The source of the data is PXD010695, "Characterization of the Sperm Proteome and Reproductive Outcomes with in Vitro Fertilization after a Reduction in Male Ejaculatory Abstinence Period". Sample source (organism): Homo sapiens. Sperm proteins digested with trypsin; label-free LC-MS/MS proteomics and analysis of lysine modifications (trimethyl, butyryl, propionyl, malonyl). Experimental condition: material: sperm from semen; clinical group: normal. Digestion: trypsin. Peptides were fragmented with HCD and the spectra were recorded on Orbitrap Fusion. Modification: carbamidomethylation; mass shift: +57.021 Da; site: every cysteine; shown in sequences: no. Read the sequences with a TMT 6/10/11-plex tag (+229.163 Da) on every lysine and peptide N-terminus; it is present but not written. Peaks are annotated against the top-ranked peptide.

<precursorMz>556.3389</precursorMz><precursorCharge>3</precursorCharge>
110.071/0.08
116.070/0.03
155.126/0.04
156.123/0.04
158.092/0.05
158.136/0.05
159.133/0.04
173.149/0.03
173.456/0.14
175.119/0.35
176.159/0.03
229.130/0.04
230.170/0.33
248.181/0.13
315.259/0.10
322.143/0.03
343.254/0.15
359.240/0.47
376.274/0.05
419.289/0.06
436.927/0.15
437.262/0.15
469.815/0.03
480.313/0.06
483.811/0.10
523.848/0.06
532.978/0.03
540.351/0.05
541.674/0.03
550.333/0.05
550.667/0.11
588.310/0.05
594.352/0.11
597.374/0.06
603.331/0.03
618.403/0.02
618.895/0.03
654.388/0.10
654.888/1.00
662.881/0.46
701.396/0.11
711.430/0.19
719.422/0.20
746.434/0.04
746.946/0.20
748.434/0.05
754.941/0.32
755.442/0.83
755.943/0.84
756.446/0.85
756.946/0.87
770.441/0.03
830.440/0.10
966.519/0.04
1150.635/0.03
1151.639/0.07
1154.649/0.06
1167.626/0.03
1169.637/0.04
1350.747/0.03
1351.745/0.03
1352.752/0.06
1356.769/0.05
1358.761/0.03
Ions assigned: b7 2+ 654.89, y3 359.24, y9 2+ 662.88, y1 175.12, tag ion 230.17, b9 2+ 746.95, b8 2+ 711.43, b1 343.25, prec-NH3 3+ 550.67, y8 2+ 594.35, y6 701.40, b4 2+ 483.81, y7 830.44, a1 315.26, imm H 110.07, b6 2+ 597.37, b2 480.31, b3 2+ 419.29, prec-H2O 3+ 550.33, b5 2+ 540.35, y1-NH3 158.09, y5 588.31, y2-NH3 229.13
Candidate: IHKELNDLAR
Confidence: almost certain
Could also be: nothing close
Mods: only the fixed ones | Formula: C68[13C]8H129N19[15N]2O20 | Theoretical neutral mass: 1665.9932 Da | Intensity explained: 43% | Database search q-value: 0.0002 | Protein: Ubiquitin-conjugating enzyme E2 D2 (UBE2D2, P62837) | Residues: 6-15 | Organism: Homo sapiens | Measured neutral mass: 1665.995 Da | Order not shown by the fragments: none